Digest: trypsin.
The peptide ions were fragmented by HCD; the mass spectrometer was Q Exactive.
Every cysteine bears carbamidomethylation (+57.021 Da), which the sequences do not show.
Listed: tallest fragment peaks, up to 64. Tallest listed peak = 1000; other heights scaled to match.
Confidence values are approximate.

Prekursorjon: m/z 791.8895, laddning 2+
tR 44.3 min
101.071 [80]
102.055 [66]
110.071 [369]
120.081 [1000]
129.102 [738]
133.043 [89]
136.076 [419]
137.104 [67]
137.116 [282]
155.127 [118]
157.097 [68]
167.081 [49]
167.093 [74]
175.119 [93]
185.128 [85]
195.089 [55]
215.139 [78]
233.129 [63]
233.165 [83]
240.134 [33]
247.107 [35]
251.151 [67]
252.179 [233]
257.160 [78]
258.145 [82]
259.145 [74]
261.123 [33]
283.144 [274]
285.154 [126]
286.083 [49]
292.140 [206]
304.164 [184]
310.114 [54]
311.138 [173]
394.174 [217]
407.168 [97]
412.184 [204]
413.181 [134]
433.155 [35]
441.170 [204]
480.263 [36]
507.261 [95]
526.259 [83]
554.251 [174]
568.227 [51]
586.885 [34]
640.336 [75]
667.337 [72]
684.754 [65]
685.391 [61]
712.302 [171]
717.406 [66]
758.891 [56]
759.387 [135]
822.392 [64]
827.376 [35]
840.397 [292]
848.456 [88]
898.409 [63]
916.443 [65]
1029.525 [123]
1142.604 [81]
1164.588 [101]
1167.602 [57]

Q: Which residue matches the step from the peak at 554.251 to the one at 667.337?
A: They sit 113.086 apart, and that matches leucine or isoleucine (L/I) (residue mass 113.084).

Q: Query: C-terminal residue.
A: Lysine, symbol K.

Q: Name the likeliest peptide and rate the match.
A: DSTHLICAFANTPK(+8)
Confidence in the match: 0.99
Close rivals: none close

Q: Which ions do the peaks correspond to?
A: imm(H) (110.071); imm(F) (120.081); imm(C(cam)) (133.043); y1-H2O+ (137.116); y1+ (155.127); y2+ (252.179); b4+ (441.170); a5+ (526.259); b5+ (554.251); y11++ (640.336); b6+ (667.337); b7+ (827.376); b8+ (898.409); y8+ (916.443); y9+ (1029.525); y10+ (1142.604)

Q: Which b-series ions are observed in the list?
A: b4, b5, b6, b7 and b8.

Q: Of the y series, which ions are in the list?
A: y1, y2, y8, y9, y10 and y11.

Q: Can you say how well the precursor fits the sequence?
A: Calculated m/z 791.8923 implies an error of -3.6 ppm.

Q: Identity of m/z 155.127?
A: What appears at m/z 155.127 is y1+, namely the last residue (K), charge 1+.